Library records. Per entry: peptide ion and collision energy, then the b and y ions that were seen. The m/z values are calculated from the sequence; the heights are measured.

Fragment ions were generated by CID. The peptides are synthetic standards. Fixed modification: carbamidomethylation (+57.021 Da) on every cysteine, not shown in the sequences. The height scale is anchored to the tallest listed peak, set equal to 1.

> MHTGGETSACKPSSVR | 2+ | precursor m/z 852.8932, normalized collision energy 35
269.107|0.230 "b2", 361.219|0.100 "y3",
370.154|0.080 "b3", 448.251|0.030 "y4",
484.197|0.030 "b5", 545.304|0.860 "y5",
546.777|0.230 "y10(2+)", 613.240|0.200 "b6",
668.320|0.230 "y13(2+)", 673.399|0.210 "y6",
714.288|0.220 "b7", 718.844|1.000 "y14(2+)",
765.837|0.110 "b15(2+)", 787.373|0.360 "y15(2+)",
833.430|0.530 "y7", 872.357|0.100 "b9",
904.467|0.320 "y8", 991.499|0.220 "y9",
1032.387|0.190 "b10", 1092.547|0.640 "y10",
1160.482|0.710 "b11", 1221.589|0.030 "y11",
1278.611|0.030 "y12", 1335.632|0.470 "y13",
1436.680|0.400 "y14", 1530.667|0.180 "b15"

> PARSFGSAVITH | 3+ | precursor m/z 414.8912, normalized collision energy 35
129.066|0.097 "y2(2+)", 156.077|0.371 "y1",
169.097|0.081 "b2", 185.608|0.097 "y3(2+)",
235.142|0.258 "y4(2+)", 257.124|0.306 "y2",
270.661|0.081 "y5(2+)", 280.153|0.097 "b5(2+)",
308.664|0.113 "b6(2+)", 314.177|0.081 "y6(2+)",
325.198|0.097 "b3", 342.687|0.290 "y7(2+)",
352.180|0.290 "b7(2+)", 370.208|1.000 "y3",
387.698|0.468 "b8(2+)", 437.233|0.436 "b9(2+)",
459.738|0.048 "y9(2+)", 469.277|0.903 "y4",
493.775|0.274 "b10(2+)", 537.788|0.210 "y10(2+)",
540.314|0.387 "y5", 544.298|0.177 "b11(2+)",
559.299|0.113 "b5", 573.307|0.532 "y11(2+)",
616.320|0.194 "b6", 627.346|0.097 "y6",
684.367|0.065 "y7", 703.352|0.177 "b7",
774.389|0.306 "b8", 873.458|0.145 "b9"

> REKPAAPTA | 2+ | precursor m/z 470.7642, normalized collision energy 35
191.103|0.060 "y2", 286.151|0.030 "b2",
288.155|0.550 "y3", 327.190|0.030 "b6(2+)",
359.193|0.060 "y4", 375.716|0.210 "b7(2+)",
392.714|0.010 "y8(2+)", 414.246|0.110 "b3",
426.240|0.320 "b8(2+)", 511.299|0.030 "b4",
527.282|0.060 "y6", 582.336|0.120 "b5",
653.373|1.000 "b6", 655.377|0.020 "y7"

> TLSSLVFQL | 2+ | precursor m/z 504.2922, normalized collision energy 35
215.139|0.030 "b2", 260.160|0.070 "y2",
302.171|0.010 "b3", 407.229|0.880 "y3",
601.356|1.000 "b6", 748.424|0.050 "b7",
793.445|0.050 "y7", 876.483|0.110 "b8"

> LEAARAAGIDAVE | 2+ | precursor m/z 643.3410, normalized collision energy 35
243.134|0.040 "b2", 247.129|0.120 "y2",
314.171|0.020 "b3", 318.166|0.020 "y3",
342.195|0.010 "b7(2+)", 370.706|0.020 "b8(2+)",
385.208|0.020 "b4", 427.248|0.020 "b9(2+)",
433.193|0.250 "y4", 451.241|0.010 "y9(2+)",
484.762|0.120 "b10(2+)", 486.759|0.020 "y10(2+)",
520.280|0.520 "b11(2+)", 522.278|0.050 "y11(2+)",
541.309|0.110 "b5", 546.277|0.070 "y5",
569.814|1.000 "b12(2+)", 586.799|0.080 "y12(2+)",
603.298|0.140 "y6", 612.346|0.150 "b6",
674.336|0.060 "y7", 683.383|0.250 "b7",
740.405|0.080 "b8", 745.373|0.050 "y8",
853.489|0.790 "b9", 901.474|0.030 "y9",
968.516|0.140 "b10", 972.511|0.020 "y10",
1039.553|0.370 "b11", 1043.548|0.060 "y11",
1138.621|0.100 "b12"

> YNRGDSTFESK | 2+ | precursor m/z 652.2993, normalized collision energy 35
234.145|0.260 "y2", 278.114|0.020 "b2",
363.187|0.050 "y3", 434.215|0.060 "b3",
435.696|0.010 "y8(2+)", 491.236|0.010 "b4",
510.256|0.080 "y4", 513.746|0.040 "y9(2+)",
535.731|0.010 "b9(2+)", 570.768|0.070 "y10(2+)",
579.247|0.020 "b10(2+)", 606.263|0.450 "b5",
611.304|0.050 "y5", 693.295|0.050 "b6",
698.336|0.330 "y6", 794.343|0.120 "b7",
813.362|0.020 "y7", 870.384|0.090 "y8",
941.411|0.260 "b8", 1026.485|0.020 "y9",
1070.454|1.000 "b9", 1140.528|0.040 "y10",
1157.486|0.190 "b10"

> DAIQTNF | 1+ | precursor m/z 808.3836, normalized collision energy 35
300.155|0.060 "b3", 381.177|0.150 "y3",
428.214|0.190 "b4", 509.235|0.120 "y4",
529.262|0.020 "b5", 643.305|1.000 "b6",
693.357|0.020 "y6"

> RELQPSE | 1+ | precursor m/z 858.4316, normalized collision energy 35
286.151|0.236 "b2", 332.145|0.319 "y3",
399.235|0.250 "b3", 460.204|0.042 "y4",
527.294|1.000 "b4", 624.346|0.042 "b5",
711.378|0.500 "b6"

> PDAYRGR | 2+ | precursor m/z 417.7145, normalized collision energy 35
175.119|0.020 "y1", 213.087|0.020 "b2",
232.140|0.020 "y2", 311.675|1.000 "y5(2+)",
369.188|0.100 "y6(2+)"

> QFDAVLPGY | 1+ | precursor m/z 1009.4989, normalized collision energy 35
336.155|0.070 "y3", 391.161|0.030 "b3",
449.239|0.200 "y4", 462.198|0.010 "b4",
561.267|0.090 "b5", 674.351|1.000 "b6",
734.372|0.010 "y7", 771.404|0.040 "b7",
828.425|0.220 "b8"

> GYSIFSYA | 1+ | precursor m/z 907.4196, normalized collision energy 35
421.208|0.033 "b4", 487.219|0.100 "y4",
568.277|0.122 "b5", 600.303|0.078 "y5",
655.309|0.256 "b6", 687.335|0.078 "y6",
818.372|1.000 "b7", 850.398|0.044 "y7"

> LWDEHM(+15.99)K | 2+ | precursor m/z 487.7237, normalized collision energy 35
294.148|0.080 "y2", 300.171|0.290 "b2",
338.142|0.030 "y5(2+)", 415.198|0.090 "b3",
431.207|0.380 "y3", 544.240|0.020 "b4",
560.250|0.110 "y4", 675.277|1.000 "y5",
681.299|0.080 "b5", 828.334|0.040 "b6",
861.356|0.070 "y6"

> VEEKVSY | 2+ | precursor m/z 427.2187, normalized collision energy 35
182.081|0.130 "y1", 229.118|0.430 "b2",
269.113|0.090 "y2", 336.682|0.020 "b6(2+)",
358.161|0.030 "b3", 368.182|0.020 "y3",
377.685|0.020 "y6(2+)", 486.256|0.020 "b4",
496.277|0.070 "y4", 585.324|0.070 "b5",
625.319|1.000 "y5", 672.356|0.150 "b6",
754.362|0.170 "y6"

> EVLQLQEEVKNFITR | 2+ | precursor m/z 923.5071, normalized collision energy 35
276.167|0.030 "y2", 342.202|0.040 "b3",
389.251|0.110 "y3", 439.266|0.010 "y7(2+)",
470.261|0.090 "b4", 536.319|0.260 "y4",
568.309|0.020 "y9(2+)", 583.345|0.110 "b5",
598.830|0.020 "b10(2+)", 632.338|0.040 "y10(2+)",
650.362|0.760 "y5", 688.880|0.280 "y11(2+)",
711.404|0.070 "b6", 729.385|0.020 "b12(2+)",
752.910|0.320 "y12(2+)", 778.457|0.690 "y6",
809.452|1.000 "y13(2+)", 840.446|0.090 "b7",
858.986|0.190 "y14(2+)", 877.525|0.510 "y7",
969.489|0.100 "b8", 1006.568|0.600 "y8",
1068.557|0.130 "b9", 1135.611|0.830 "y9",
1196.652|0.020 "b10", 1263.669|0.920 "y10",
1310.695|0.090 "b11", 1376.753|0.600 "y11",
1457.763|0.050 "b12", 1504.812|0.110 "y12",
1570.848|0.050 "b13", 1617.896|0.030 "y13",
1671.895|0.020 "b14"